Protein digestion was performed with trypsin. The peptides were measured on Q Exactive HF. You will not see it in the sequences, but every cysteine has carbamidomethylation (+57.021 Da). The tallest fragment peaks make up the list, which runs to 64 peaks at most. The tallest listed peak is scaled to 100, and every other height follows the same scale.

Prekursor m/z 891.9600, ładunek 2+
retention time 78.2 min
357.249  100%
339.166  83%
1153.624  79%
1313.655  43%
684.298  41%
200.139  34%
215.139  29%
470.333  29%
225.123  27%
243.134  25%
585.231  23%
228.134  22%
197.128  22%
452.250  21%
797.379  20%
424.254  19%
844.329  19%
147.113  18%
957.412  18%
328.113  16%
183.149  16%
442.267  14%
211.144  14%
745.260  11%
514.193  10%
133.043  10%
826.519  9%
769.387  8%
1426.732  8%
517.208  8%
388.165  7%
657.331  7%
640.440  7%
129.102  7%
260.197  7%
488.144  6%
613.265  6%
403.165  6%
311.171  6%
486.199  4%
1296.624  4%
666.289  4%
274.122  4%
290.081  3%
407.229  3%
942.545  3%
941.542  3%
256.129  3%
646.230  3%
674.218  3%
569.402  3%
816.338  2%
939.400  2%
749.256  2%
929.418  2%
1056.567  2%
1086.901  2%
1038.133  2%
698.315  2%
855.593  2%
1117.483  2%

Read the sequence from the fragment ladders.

A neutral mass of 1781.905 Da follows from the precursor at m/z 891.9600 with charge 2+.

y series, C-terminal residue first, counted from water plus a proton (19.018):
y1 147.113: +128.095 = K
y2 260.197: +113.084 = L/I
y3 357.249: +97.052 = P
y4 470.333: +113.084 = L/I
y5 569.402: +99.069 = V
y6 640.440: +71.038 = A
y7 826.519: +186.079 = W
y8 941.542: +115.023 = D
y9 1056.567: +115.025 = D
y10 1153.624: +97.057 = P
y11 1313.655: +160.031 = C(+57.02)
y12 1426.732: +113.077 = L/I
Delta (MH+ - last y): 356.18 = an open gap

Partial sequence: [356.18]LCPDDWAVLPLK. L stands for leucine or isoleucine, which have the same mass.

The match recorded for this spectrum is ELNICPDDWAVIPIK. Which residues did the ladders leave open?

The gap of 356.18 is ELN, calculated 356.170.
Calculated mass 1781.902 Da; observed 1781.905 Da.

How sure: 99%
Explained peaks: {"129.102": "y1-H2O+", "133.043": "imm. C(cam)", "147.113": "y1+", "183.149": "internal IP-CO", "200.139": "internal LN-CO", "211.144": "internal IP", "215.139": "a2+", "225.123": "b2-H2O+", "228.134": "internal LN", "243.134": "b2+", "260.197": "y2+", "274.122": "internal IC", "328.113": "internal PDD", "339.166": "b3-H2O+", "357.249": "y3+", "388.165": "internal NIC", "452.250": "b4-H2O+", "470.333": "y4+", "486.199": "internal ICPD", "488.144": "internal CPDD", "514.193": "internal PDDW", "569.402": "y5+", "585.231": "internal PDDWA", "613.265": "b5-NH3+", "640.440": "y6+", "657.331": "y11++", "684.298": "internal PDDWAV", "826.519": "y7+", "941.542": "y8+", "942.545": "y8+ iso1", "1056.567": "y9+", "1153.624": "y10+", "1296.624": "y11-NH3+", "1313.655": "y11+", "1426.732": "y12+"}